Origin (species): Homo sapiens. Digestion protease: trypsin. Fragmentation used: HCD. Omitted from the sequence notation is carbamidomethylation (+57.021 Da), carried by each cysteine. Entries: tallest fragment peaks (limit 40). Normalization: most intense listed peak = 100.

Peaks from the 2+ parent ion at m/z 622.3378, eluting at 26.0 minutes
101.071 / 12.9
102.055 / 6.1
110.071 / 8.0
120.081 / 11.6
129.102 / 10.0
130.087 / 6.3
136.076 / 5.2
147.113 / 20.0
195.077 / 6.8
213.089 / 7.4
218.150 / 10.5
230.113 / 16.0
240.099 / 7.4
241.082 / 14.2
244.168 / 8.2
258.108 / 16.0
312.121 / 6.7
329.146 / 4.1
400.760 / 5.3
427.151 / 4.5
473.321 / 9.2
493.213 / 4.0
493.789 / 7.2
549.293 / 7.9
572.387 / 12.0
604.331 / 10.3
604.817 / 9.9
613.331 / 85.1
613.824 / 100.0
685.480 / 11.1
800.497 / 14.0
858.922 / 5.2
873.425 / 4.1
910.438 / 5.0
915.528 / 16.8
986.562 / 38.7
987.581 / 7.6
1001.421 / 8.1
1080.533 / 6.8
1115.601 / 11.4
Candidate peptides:
* QEADDIVRVAK: 99%
Mods: none | Molecular formula: C52H90N16O19 | Calculated monoisotopic mass: 1242.6568 Da | Neutral mass: 1242.661 Da
Assigned peaks: 613.824 precursor-NH3^2, 613.331 precursor-H2O^2, 986.562 y9, 147.113 y1, 915.528 y8, 230.113 a2, 258.108 b2, 241.082 b2-NH3, 800.497 y7, 101.071 a1, 572.387 y5, 1115.601 y10, 685.480 y6, 218.150 y2, 129.102 y1-H2O, 473.321 y4, 240.099 b2-H2O, 493.789 y9^2, 1080.533 b10-NH3, 312.121 b3-NH3, 130.087 y1-NH3, 102.055 immonium E, 400.760 y7^2, 910.438 b8-NH3, 427.151 b4-NH3, 329.146 b3